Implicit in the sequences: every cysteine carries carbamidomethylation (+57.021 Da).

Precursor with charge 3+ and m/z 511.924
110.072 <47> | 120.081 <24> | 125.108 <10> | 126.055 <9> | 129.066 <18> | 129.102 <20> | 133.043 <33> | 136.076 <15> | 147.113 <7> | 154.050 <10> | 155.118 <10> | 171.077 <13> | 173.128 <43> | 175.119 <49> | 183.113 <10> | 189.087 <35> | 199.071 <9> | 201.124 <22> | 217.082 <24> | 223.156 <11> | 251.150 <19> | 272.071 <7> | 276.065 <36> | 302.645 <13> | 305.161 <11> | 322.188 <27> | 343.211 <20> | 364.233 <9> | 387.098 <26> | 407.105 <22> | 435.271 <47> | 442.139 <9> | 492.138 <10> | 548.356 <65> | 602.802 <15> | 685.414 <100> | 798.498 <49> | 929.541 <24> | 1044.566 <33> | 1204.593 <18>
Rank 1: LSECDMLHLLFR (99%)
Chemical formula: C67H108N18O19S2
Explained intensity: 83%
Protein: Synembryn A (EmuJ_000736200, A0A068YC68)
Position in protein: 71-82
Measured neutral mass: 1532.750 Da
Order taken from the database: L1-S2
Matched peaks:
y1: 175.119
y2: 322.188
y3: 435.271
y4: 548.356
y5: 685.414
y5^2: 343.211
y6: 798.498
y7: 929.541
y8: 1044.566
y9: 1204.593
y9^2: 602.802
b2: 201.124
y2-17: 305.161
b2-18: 183.113
a2: 173.128
int SE-28: 189.087
int SE-18: 199.071
int SE: 217.082
int LH-28: 223.156
int LH: 251.150
int CD: 276.065
int LHL: 364.233
int CDM: 407.105
int SECD: 492.138
imm H: 110.072
imm F: 120.081
imm C(cam): 133.043

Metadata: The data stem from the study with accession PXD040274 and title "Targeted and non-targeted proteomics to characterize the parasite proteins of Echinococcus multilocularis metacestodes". The origin of the sample is Echinococcus multilocularis. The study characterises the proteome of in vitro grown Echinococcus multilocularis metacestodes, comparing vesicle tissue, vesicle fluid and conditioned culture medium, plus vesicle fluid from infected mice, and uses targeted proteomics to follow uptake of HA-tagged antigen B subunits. Experimental condition: material: metacestode vesicle tissue; method: nanoLC C18, Q Exactive, data-dependent label-free. Digestion enzyme: trypsin. Fragmentation technique: HCD.